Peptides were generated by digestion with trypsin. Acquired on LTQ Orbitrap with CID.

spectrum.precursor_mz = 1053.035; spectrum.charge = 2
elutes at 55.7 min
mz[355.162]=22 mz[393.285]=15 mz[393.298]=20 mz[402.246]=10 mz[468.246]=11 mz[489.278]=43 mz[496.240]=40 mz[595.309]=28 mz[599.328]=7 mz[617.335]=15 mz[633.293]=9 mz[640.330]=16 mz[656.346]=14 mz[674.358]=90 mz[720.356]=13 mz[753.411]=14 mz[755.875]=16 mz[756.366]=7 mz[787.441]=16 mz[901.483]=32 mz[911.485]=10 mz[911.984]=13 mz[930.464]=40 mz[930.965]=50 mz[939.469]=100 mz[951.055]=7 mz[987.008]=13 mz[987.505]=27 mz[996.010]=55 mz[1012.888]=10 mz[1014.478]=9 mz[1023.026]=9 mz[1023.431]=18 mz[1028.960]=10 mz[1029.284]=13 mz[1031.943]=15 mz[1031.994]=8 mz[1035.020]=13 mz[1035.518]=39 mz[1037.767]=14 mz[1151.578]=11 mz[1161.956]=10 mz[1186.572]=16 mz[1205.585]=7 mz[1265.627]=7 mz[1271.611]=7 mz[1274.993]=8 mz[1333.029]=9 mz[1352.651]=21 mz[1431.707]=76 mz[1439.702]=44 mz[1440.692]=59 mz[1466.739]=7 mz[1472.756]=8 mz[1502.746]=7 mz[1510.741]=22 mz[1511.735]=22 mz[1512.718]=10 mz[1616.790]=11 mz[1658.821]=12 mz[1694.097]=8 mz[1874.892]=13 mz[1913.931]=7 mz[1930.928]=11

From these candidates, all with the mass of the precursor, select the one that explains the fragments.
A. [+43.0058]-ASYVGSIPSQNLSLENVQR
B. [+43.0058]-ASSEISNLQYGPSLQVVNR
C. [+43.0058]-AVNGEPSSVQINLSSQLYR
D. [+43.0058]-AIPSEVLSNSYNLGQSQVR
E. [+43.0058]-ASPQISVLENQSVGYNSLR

The peptide is [+43.0058]-AIPSEVLSNSYNLGQSQVR (D).

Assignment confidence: probable
Annotated peaks: y3 = 402.246; y4 = 489.278; y5-H2O = 599.328; y5 = 617.335; b6 = 640.330; y6-H2O = 656.346; y6 = 674.358; b7 = 753.411; y7 = 787.441; y8 = 901.483; y17-H2O^2+ = 930.464; y17-NH3^2+ = 930.965; y17^2+ = 939.469; y18-H2O^2+ = 987.008; y18-NH3^2+ = 987.505; y18^2+ = 996.010; y10 = 1151.578; b11-H2O = 1186.572; y11 = 1265.627; y12 = 1352.651; b13 = 1431.707; b15 = 1616.790; b18-NH3 = 1913.931